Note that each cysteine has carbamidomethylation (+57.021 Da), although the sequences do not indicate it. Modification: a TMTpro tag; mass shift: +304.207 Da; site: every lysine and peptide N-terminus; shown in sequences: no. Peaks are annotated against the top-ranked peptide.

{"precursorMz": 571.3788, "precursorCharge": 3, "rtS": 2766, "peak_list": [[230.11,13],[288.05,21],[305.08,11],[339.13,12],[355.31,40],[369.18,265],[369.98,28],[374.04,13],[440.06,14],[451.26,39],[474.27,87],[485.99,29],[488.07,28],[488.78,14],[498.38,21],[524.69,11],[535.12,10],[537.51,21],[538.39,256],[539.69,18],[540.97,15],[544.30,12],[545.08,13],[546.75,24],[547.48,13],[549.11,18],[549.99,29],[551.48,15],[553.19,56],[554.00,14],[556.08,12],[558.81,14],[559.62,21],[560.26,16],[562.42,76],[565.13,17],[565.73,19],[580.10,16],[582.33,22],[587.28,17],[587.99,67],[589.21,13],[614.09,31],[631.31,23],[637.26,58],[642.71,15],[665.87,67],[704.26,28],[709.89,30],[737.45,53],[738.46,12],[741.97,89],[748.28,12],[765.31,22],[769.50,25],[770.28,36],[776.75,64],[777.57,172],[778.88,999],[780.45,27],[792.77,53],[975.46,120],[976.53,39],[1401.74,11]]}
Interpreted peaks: 369.18 (b1++), 538.39 (y2+ or b4++), 975.46 (y6+), 474.27 (b3++), 587.99 (b5++), 637.26 (y3+), 737.45 (b1+), 976.53 (y6+ iso1), 451.26 (y1+), 631.31 (b6++), 765.31 (y4+), 738.46 (b1+ iso1)
Top candidate: KPLQVSK
Certainty: confident, 99%
Elemental formula: C60[13C]21H141N13[15N]6O19 | Calculated mass: 1711.1178 Da | Share of listed intensity explained: 30% | Precursor neutral mass: 1711.115 Da | Order taken from the database: P2-L3

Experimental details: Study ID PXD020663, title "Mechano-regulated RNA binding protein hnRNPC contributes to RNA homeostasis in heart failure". The sample is from Homo sapiens. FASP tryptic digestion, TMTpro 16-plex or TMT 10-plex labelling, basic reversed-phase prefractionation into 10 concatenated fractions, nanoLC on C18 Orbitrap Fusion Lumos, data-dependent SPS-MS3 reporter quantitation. For digestion, trypsin was used. Mass spectrometer Orbitrap Fusion Lumos, fragmentation CID. The fragment scans are low resolution (about ±0.5 m/z).